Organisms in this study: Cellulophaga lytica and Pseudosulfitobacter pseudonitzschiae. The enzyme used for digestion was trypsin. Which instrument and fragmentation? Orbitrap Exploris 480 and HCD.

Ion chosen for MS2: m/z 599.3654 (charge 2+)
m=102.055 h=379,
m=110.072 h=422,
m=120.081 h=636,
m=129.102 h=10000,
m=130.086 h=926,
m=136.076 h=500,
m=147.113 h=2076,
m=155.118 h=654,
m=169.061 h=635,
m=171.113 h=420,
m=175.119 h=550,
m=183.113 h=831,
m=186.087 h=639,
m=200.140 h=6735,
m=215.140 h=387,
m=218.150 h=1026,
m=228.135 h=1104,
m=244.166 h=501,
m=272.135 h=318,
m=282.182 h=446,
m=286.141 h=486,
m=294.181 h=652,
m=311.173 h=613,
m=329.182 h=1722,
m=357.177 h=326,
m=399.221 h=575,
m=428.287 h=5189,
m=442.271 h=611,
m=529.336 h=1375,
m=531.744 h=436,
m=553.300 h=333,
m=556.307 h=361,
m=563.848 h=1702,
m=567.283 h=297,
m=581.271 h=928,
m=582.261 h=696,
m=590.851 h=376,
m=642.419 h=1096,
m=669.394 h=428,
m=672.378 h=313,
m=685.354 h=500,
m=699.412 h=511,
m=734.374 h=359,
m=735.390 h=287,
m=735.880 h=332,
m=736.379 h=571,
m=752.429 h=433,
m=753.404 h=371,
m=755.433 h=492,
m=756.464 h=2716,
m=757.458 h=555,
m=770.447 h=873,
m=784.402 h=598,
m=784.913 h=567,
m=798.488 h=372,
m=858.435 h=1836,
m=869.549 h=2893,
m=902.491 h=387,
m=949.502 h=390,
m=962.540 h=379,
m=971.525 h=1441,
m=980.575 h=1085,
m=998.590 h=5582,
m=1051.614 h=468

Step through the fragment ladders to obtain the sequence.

Neutral mass 1196.716 Da (precursor m/z 599.3654, 2+).

y series, reading in from the C-terminus, initial value water plus a proton (19.018):
y1 147.113: +128.095 = K
y2 218.150: +71.037 = A
y4 428.287: +210.137 = perhaps L/I + P (order unknown)
y5 529.336: +101.049 = T
y6 642.419: +113.083 = L/I
y7 756.464: +114.045 = N
y8 869.549: +113.085 = L/I
y9 998.590: +129.041 = E
Spacing between the final y ion and MH+: 199.13 = perhaps A + K (order unknown)

Take a proton (1.007) as the start and read the b series from the N-terminus:
b2 200.140: +199.133 = perhaps A + K (order unknown)
b3 329.182: +129.042 = E
b4 442.271: +113.089 = L/I
b5 556.307: +114.036 = N
b6 669.394: +113.087 = L/I
b7 770.447: +101.053 = T
b9 980.575: +210.128 = perhaps L/I + P (order unknown)
b10 1051.614: +71.039 = A
The last b ion falls 128.10 short of MH+ minus water, which corresponds to K

The steps fix (199.133 Da)ELNLT(210.128 Da)AK, where a mass stands for residues that they leave open. Read L as L or I.

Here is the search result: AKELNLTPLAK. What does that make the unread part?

199.133 Da is AK, whose residues add up to 199.132.
210.128 Da is PL, whose residues add up to 210.137.
The peptide's calculated mass is 1196.713 Da.

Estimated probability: 0.99
Labelled peaks: immonium E = 102.055, y1-H2O = 129.102, y1-NH3 = 130.086, y1 = 147.113, b2-NH3 = 183.113, b2 = 200.140, internal LT = 215.140, y2 = 218.150, internal LN = 228.135, internal PLA = 282.182, b3-H2O = 311.173, b3 = 329.182, internal ELN = 357.177, y4 = 428.287, b4 = 442.271, y5 = 529.336, b5 = 556.307, y10++ = 563.848, p-NH3++ = 590.851, y6 = 642.419, b6 = 669.394, b7-H2O = 752.429, y7 = 756.464, b7 = 770.447, y8 = 869.549, b9 = 980.575, y9 = 998.590, b10 = 1051.614